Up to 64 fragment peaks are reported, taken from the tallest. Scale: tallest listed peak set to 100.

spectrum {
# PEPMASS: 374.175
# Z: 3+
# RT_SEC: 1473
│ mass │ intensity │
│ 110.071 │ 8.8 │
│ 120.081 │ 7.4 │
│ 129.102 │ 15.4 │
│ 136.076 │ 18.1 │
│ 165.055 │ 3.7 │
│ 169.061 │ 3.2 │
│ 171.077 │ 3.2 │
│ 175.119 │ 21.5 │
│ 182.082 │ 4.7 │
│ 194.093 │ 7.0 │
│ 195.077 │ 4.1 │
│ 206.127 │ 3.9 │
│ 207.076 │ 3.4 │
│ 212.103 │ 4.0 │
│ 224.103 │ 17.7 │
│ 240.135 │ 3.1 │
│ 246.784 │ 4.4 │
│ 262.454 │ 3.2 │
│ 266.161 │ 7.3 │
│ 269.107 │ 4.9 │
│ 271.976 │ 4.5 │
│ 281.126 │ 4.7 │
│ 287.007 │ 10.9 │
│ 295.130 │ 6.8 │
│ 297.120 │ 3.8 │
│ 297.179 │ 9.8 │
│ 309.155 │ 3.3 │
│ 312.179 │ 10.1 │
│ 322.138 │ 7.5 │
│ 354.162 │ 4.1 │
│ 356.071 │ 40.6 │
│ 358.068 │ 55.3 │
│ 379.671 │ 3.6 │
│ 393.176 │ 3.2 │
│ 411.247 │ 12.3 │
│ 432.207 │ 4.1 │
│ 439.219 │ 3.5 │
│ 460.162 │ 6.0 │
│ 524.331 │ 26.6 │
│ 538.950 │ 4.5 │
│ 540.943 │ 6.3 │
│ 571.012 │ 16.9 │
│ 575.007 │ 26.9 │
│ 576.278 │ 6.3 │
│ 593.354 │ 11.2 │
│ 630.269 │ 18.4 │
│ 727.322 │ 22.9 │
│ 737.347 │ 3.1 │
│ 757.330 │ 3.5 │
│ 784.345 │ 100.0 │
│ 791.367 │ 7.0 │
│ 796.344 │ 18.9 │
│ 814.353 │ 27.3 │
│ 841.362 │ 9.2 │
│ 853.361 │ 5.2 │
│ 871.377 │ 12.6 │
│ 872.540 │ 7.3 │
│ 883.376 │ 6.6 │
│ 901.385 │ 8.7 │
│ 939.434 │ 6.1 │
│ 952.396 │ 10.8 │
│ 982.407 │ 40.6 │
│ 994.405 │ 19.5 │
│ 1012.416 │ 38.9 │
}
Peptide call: QEGVMHKEY (90%)
Calculated mass: 1119.5019 Da
Bonds covered: 5 of 8
Protein match: Ubiquitin carboxyl-terminal hydrolase 16 (USP16, Q9Y5T5)
Neutral mass: 1119.503 Da
Order not shown by the fragments: Q1-E2, G3-V4, K7-E8
Peak identities:
110.07 → Imm-H
136.08 → Imm-Y
182.08 → y1
297.12 → b3-18
354.16 → y5^2
432.21 → y7^2
439.22 → y3
576.28 → y4
939.43 → b8

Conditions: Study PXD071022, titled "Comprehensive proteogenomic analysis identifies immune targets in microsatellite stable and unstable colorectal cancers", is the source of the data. The material is from Homo sapiens. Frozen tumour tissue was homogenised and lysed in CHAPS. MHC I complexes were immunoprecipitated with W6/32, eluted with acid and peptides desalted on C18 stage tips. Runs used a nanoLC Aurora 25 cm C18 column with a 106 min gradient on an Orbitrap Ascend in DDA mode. Recorded for this sample: material: primary tumor tissue (colon); clinical group: colorectal adenocarcinoma; extract: HLA class I peptides (W6/32 immunoprecipitation). The spectra come from peptides that were not subjected to protease digestion. The mass spectrometer used for acquisition was Orbitrap Ascend.